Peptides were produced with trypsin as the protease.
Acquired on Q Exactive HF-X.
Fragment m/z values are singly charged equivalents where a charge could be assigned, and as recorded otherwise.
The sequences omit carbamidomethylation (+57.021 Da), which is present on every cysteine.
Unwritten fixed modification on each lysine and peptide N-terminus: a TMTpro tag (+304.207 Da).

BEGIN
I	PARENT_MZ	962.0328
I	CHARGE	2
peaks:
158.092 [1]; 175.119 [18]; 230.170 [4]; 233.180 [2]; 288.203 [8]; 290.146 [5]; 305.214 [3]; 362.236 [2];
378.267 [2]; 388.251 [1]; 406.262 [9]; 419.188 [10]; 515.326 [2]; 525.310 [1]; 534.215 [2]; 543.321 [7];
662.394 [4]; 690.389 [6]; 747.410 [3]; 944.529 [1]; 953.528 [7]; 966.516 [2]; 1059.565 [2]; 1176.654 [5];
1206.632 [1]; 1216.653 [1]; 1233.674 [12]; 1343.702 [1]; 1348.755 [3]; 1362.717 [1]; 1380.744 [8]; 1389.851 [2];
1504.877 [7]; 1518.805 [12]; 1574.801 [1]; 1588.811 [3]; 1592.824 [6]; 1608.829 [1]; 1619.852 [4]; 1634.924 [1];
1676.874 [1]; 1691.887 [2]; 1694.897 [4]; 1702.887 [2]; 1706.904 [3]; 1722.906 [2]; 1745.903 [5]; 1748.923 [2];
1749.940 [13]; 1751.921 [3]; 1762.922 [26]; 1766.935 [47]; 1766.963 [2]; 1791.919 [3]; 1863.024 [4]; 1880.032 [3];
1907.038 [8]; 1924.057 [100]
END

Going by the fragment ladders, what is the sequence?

The precursor m/z of 962.0328 at charge 2+ translates to a neutral mass of 1922.051 Da.

y series, C-terminal residue first, counted from water plus a proton (19.018):
y1 175.119: +156.101 = R
y2 290.146: +115.027 = D
y3 419.188: +129.042 = E
y4 534.215: +115.027 = D
y5 966.516: +432.301 = K(+304.21)
y7 1176.654: +210.138 = tentatively L/I + P, order unknown
y8 1233.674: +57.020 = G
y9 1380.744: +147.070 = F
The last y ion falls 542.31 short of MH+, which corresponds to tentatively H + T, after taking off the terminal +304.21, order unknown

We read the b series from the N-terminus, starting from a proton (1.007):
b1 406.262: +405.255 = T with the terminal +304.21
b2 543.321: +137.059 = H
b3 690.389: +147.068 = F
b4 747.410: +57.021 = G
b ion 1389.851: +642.441 = an unassigned stretch
b ion 1504.877: +115.026 = D
MH+ - H2O - last b ion: 400.17 = an unassigned stretch

These steps get as far as THFG[210.138 Da]KDEDR, leaving the gaps open.

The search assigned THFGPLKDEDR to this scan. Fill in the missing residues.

PL weighs 210.137, for the gap of 210.138.
The peptide's calculated mass is 1922.051 Da.

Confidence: firm
Interpreted peaks: {"158.092": "y1-NH3", "175.119": "y1", "290.146": "y2", "305.214": "tag ion", "378.267": "a1", "406.262": "b1", "419.188": "y3", "515.326": "a2", "525.310": "b2-H2O", "534.215": "y4", "543.321": "b2", "662.394": "a3", "690.389": "b3", "747.410": "b4", "966.516": "y5", "1176.654": "y7", "1216.653": "y8-NH3", "1233.674": "y8", "1380.744": "y9", "1389.851": "b7", "1504.877": "b8"}